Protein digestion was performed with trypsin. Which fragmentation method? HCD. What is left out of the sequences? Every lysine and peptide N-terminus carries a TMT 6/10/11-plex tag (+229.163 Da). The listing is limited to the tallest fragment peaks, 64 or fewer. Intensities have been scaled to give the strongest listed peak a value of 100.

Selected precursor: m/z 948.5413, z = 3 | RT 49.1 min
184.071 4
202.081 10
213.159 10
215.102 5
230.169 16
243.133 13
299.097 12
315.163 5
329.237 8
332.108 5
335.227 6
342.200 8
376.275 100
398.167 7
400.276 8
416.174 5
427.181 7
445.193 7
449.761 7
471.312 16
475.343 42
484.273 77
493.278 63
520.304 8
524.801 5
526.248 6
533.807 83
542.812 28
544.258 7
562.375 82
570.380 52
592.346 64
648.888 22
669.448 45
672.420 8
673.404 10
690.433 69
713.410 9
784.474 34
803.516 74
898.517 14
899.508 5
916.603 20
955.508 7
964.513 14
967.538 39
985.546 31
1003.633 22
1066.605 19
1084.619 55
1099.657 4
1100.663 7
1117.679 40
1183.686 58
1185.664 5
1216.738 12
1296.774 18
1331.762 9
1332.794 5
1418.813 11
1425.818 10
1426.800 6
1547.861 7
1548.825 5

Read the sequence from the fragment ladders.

The neutral mass of the precursor (m/z 948.5413, 3+) is 2842.602 Da.

y ions in order from the C-terminus, measured from water plus a proton (19.018):
y1 376.275: +357.257 = K(+229.16)
y2 475.343: +99.068 = V
y3 562.375: +87.032 = S
y4 690.433: +128.058 = Q
y5 803.516: +113.083 = L/I
y6 916.603: +113.087 = L/I
y7 1003.633: +87.030 = S
y8 1117.679: +114.046 = N
y9 1216.738: +99.059 = V
y10 1331.762: +115.024 = D
y11 1418.813: +87.051 = S
MH+ exceeds the last y ion by 1424.80, corresponding to a gap, not read here

The b-ion series, read from the N-terminus, with a start of 1.007 (one proton):
b1 329.237: +328.230 = V with the terminal +229.16
b2 400.276: +71.039 = A
b3 471.312: +71.036 = A
b4 570.380: +99.068 = V
b5 669.448: +99.068 = V
b6 784.474: +115.026 = D
b7 898.517: +114.043 = N
b8 985.546: +87.029 = S
b9 1084.619: +99.073 = V
b10 1183.686: +99.067 = V
b11 1296.774: +113.088 = L/I
b12 1425.818: +129.044 = E

Record: peptide VAAVVDNSVVLESDVNSLLQSVK, matched; mass 2842.606 Da, calculated. Caveat: nothing in these steps tells L from I.

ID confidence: 90%
Interpreted peaks:
184.071	internal NS-H2O
202.081	internal NS
213.159	internal VL
215.102	internal VD
230.169	intact tag
243.133	internal LE
315.163	internal NSL
329.237	b1+
332.108	internal ESD
342.200	internal VLE
376.275	y1+
400.276	b2+
416.174	internal VDNS
445.193	internal LESD
471.312	b3+
475.343	y2+
562.375	y3+
570.380	b4+
669.448	b5+
672.420	y4-H2O+
673.404	y4-NH3+
690.433	y4+
784.474	b6+
803.516	y5+
898.517	b7+
916.603	y6+
967.538	b8-H2O+
985.546	b8+
1003.633	y7+
1066.605	b9-H2O+
1084.619	b9+
1099.657	y8-H2O+
1117.679	y8+
1183.686	b10+
1216.738	y9+
1296.774	b11+
1331.762	y10+
1418.813	y11+
1425.818	b12+